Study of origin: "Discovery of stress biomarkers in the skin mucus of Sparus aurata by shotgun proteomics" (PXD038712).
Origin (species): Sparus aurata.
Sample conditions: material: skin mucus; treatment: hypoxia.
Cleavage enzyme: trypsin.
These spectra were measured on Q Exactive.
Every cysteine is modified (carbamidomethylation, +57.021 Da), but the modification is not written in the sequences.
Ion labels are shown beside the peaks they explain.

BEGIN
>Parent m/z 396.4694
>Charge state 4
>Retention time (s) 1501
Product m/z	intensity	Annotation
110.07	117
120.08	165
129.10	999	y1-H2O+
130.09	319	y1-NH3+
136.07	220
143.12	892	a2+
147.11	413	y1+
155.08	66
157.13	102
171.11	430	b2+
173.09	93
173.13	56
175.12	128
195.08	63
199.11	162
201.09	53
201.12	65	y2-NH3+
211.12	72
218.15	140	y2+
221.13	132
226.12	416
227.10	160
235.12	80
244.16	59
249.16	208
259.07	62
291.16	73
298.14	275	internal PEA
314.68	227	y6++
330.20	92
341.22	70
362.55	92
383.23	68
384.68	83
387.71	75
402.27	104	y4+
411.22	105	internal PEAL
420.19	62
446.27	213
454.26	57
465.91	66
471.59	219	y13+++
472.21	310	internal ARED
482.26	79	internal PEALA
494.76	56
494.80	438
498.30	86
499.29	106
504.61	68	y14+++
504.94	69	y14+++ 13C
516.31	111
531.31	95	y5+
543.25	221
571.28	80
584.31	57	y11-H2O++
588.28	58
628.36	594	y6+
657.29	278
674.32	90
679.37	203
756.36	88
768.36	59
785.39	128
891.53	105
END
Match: AVAREDANKPEALAK
ID confidence: very strong
Modifications: none | Elemental formula: C67H115N21O23 | Monoisotopic mass: 1581.8475 Da | Error: +0.6 ppm | Bonds covered: 7 of 14 | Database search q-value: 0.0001 | Source protein: Heteroous nuclear ribonucleoprotein A0 (HNRNPA0, A0A671YDI5) | Protein positions: 81-95 | Protein's organism: Sparus aurata | Measured neutral mass: 1581.848 Da | Order not shown by the fragments: A3-K9, A12-L13